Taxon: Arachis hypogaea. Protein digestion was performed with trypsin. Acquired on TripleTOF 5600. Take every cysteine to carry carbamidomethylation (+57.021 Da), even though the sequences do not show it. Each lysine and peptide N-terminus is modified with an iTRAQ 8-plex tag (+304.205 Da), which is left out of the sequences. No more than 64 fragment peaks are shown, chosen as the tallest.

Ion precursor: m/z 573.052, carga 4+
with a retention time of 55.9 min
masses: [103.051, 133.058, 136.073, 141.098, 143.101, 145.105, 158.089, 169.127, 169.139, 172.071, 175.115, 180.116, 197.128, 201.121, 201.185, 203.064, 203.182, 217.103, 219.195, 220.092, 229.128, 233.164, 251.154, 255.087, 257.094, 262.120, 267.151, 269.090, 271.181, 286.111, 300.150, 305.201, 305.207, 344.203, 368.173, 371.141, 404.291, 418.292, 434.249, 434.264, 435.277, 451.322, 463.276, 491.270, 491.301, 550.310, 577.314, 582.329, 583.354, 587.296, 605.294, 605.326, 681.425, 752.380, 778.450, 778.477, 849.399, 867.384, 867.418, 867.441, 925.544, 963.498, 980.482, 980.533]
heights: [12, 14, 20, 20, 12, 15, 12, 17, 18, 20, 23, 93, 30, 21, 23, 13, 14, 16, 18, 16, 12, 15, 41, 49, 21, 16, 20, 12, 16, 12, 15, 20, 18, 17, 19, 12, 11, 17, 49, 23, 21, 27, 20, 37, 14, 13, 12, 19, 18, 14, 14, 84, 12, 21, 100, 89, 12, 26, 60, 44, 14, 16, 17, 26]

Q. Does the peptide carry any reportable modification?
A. No, there is none to report.

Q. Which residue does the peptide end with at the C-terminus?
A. R, that is, arginine.

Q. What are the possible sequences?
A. EGNFDLVGNNFPVFFIR
Assignment confidence: 99%

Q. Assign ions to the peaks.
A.
435.28 → y3+ +FIR
582.33 → y4+ +F
778.45 → y6+ +PV
925.54 → y7+ +F
463.28 → y7++
577.31 → y9++ +NN
434.25 → b1+ +E
491.27 → b2+ +G
605.33 → b3+ +N
752.38 → b4+ +F
867.42 → b5+ +D
980.48 → b6+ +L
158.09 → y1-NH3+
271.18 → y2-NH3+
849.40 → b5-H2O+